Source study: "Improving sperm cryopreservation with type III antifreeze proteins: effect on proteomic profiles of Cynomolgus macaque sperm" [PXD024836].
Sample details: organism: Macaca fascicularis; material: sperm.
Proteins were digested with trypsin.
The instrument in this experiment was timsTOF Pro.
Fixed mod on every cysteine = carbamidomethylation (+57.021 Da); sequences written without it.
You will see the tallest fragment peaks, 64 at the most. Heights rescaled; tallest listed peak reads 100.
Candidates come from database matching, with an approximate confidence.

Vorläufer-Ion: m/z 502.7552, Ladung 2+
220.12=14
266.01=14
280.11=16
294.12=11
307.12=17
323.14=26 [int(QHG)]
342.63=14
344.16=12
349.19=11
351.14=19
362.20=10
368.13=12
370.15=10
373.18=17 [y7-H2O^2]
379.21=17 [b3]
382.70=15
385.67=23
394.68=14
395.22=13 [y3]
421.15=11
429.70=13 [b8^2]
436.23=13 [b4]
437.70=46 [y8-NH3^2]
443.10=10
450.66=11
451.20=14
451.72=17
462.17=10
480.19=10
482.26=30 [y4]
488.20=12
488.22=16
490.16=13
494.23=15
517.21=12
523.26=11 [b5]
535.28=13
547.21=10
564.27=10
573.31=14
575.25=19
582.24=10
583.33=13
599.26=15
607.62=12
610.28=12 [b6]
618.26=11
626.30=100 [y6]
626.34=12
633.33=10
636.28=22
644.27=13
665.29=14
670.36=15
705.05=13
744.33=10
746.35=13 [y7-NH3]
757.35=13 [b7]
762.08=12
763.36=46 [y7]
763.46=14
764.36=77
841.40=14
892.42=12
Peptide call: LQHGSSFTK [almost certain, 99%]
Modifications: none; Precursor error: -12.8 ppm; Measured neutral mass: 1003.496 Da